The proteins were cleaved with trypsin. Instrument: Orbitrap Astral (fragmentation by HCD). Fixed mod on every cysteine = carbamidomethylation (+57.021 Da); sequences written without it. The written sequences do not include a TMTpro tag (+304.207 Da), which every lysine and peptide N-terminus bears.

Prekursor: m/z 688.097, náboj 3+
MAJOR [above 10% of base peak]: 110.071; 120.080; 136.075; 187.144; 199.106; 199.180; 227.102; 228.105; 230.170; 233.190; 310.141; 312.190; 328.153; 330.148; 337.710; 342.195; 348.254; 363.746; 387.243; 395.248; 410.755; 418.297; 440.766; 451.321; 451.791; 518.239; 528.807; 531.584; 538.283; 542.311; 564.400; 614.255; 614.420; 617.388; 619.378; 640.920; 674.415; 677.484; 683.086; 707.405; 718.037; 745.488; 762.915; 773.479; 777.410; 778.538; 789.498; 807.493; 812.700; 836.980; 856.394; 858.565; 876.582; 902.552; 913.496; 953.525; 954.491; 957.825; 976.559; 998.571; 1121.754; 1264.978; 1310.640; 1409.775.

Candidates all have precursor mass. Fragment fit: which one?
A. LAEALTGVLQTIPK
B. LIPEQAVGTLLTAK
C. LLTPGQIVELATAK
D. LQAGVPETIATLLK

Candidate D. The counts of b and y ions that match are 2 for A, 2 for B, 2 for C and 8 for D.

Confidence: 99%
Ion assignments: 418.297 is b1; 451.321 is y1; 564.400 is y2; 617.388 is b3; 674.415 is b4; 677.484 is y3; 745.488 is a5; 773.479 is b5; 778.538 is y4